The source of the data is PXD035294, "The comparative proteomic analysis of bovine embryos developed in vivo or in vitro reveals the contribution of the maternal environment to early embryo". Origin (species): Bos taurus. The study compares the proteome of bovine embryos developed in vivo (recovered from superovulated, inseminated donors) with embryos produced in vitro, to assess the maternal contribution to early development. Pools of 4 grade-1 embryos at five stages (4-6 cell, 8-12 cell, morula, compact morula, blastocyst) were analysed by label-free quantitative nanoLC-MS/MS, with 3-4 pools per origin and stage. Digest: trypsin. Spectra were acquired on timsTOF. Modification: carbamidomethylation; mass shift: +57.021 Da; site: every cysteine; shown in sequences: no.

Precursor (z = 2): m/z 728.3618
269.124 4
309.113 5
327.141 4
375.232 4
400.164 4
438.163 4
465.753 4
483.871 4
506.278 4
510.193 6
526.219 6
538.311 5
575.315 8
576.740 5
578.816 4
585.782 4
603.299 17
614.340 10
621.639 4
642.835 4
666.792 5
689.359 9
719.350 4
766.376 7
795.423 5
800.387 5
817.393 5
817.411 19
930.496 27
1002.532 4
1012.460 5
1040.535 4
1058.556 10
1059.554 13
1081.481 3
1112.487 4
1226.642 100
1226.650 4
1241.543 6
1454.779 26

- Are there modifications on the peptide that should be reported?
  The answer is no.

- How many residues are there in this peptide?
  Length: 14 residues.

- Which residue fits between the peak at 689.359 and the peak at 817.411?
  Peak-to-peak difference 128.052; matches glutamine (Q), residue mass 128.059.

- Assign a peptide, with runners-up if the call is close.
  NDPAGAIQNAESLR [very high, 99%]

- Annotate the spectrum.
  b3-H2O = 309.113, y3 = 375.232, b5-NH3 = 438.163, y8++ = 465.753, b6 = 526.219, y5 = 575.315, y6 = 689.359, p-H2O++ = 719.350, y7-NH3 = 800.387, y7 = 817.411, y8 = 930.496, y10-H2O = 1040.535, y10 = 1058.556, y10 iso1 = 1059.554, b11 = 1081.481, y12 = 1226.650

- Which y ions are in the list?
  y3, y5, y6, y7, y8, y10 and y12.

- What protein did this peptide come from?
  Mitochondrial chaperone BCS1 (BCS1L, Q5E9H5), residues 405 to 418.

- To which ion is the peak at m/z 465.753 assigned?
  The peak at m/z 465.753 is the ion y8++, which here means the last 8 residues (IQNAESLR), charge 2+.

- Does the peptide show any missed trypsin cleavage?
  Count: 0.